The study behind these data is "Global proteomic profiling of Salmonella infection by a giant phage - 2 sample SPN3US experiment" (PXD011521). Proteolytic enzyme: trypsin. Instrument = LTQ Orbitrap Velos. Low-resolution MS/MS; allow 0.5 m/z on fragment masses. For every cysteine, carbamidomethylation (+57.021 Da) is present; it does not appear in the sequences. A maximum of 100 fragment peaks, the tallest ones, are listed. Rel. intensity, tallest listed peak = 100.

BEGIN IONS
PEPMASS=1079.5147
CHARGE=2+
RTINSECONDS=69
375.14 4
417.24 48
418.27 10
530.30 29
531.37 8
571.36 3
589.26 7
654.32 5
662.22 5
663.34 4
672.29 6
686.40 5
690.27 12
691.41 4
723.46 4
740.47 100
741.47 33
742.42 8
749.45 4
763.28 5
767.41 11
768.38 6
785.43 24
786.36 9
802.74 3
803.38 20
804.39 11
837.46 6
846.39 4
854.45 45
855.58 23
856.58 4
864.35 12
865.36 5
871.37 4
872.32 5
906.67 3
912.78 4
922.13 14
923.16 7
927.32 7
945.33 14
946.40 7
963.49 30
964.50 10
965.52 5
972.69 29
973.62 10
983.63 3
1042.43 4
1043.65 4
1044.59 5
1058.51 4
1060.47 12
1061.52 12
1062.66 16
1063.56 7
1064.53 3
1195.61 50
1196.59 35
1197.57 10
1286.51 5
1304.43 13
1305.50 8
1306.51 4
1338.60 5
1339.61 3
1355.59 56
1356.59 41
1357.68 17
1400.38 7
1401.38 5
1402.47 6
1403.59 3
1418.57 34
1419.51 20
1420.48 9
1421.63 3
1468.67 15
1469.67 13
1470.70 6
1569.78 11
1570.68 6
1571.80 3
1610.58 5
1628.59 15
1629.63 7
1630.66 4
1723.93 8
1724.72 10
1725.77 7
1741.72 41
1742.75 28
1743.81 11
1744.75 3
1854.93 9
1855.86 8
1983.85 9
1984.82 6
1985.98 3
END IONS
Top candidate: DVTTGDTLCDPENPIILER (prob. 99%)
Monoisotopic mass: 2157.0260 Da | Precursor error: -5.1 ppm | Cleavages seen: 14 of 18 | Observed mass: 2157.015 Da | Residues the ladder does not order: D1-V2, G5-D6, D10-P11, P14-I15
Assignments:
740.47 → y6
1355.59 → y11
1195.61 → y10
417.24 → y3
854.45 → y7
1741.72 → y15 or b16
1356.59 → y11 M+1
1196.59 → y10 M+1
1418.57 → b13
741.47 → y6 M+1
963.49 → b9 or y17-H2O^2
530.30 → y4
972.69 → y17^2
785.43 → b8-H2O or y13^2
855.58 → y7 M+1
803.38 → b8
1419.51 → b13 M+1
1062.66 → y9-H2O
1628.59 → b15
1468.67 → y12
945.33 → b9-H2O
922.13 → y16^2
1304.43 → b12
1469.67 → y12 M+1
1060.47 → b10-H2O
690.27 → b7
804.39 → b8 M+1
1569.78 → y13
1724.72 → b16-NH3
418.27 → y3 M+1
1854.93 → b17
1983.85 → b18
1855.86 → b17 M+1
1305.50 → b12 M+1
531.37 → y4 M+1
589.26 → b6
1725.77 → b16-NH3 M+1
1629.63 → b15 M+1
672.29 → b7-H2O
837.46 → y7-NH3
1570.68 → y13 M+1
1984.82 → b18 M+1
1286.51 → b12-H2O
662.22 → a7
1338.60 → y11-NH3
1610.58 → b15-H2O
723.46 → y6-NH3
871.37 → y15^2
691.41 → b7 M+1
571.36 → b6-H2O
1339.61 → y11-NH3 M+1
983.63 → y8